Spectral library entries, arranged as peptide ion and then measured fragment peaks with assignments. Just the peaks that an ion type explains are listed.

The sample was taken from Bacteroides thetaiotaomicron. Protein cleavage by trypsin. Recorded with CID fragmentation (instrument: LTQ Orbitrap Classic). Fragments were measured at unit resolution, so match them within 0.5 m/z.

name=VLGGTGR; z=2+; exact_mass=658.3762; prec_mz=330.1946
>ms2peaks
m=185.23 i=13.9 (a2); m=213.11 i=31.8 (b2); m=321.24 i=3.6 (p-H2O++); m=429.37 i=1.4 (y5-H2O); m=447.32 i=100.0 (y5)
m=560.48 i=3.4 (y6)
END
Assignment confidence: confident

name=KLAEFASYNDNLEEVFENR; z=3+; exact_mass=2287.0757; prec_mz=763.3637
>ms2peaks
m=289.28 i=10.7 (y2); m=418.31 i=28.8 (y3); m=442.22 i=5.7 (b4); m=547.26 i=7.0 (y4-H2O); m=548.32 i=7.9 (y4-NH3)
m=565.35 i=100.0 (y4); m=566.41 i=17.8 (y4 M+1); m=589.38 i=7.9 (b5); m=627.52 i=7.8 (b11++); m=660.52 i=13.4 (b6)
m=664.40 i=36.3 (y5); m=665.44 i=10.1 (y5 M+1); m=684.14 i=54.0 (b12++); m=748.59 i=60.4 (b13++); m=793.48 i=47.0 (y6)
m=794.48 i=11.5 (y6 M+1); m=803.89 i=7.2 (b14-H2O++); m=813.08 i=44.6 (b14++); m=862.67 i=85.6 (b15++); m=910.40 i=8.7 (b8)
m=911.42 i=5.8 (b8 M+1); m=922.48 i=48.6 (y7); m=923.64 i=11.3 (y7 M+1); m=935.92 i=22.0 (b16++); m=1000.46 i=26.7 (b17++)
m=1035.52 i=6.9 (y8); m=1057.72 i=11.8 (b18++); m=1366.61 i=6.4 (b12); m=1367.59 i=6.3 (b12 M+1)
END
Assignment confidence: confident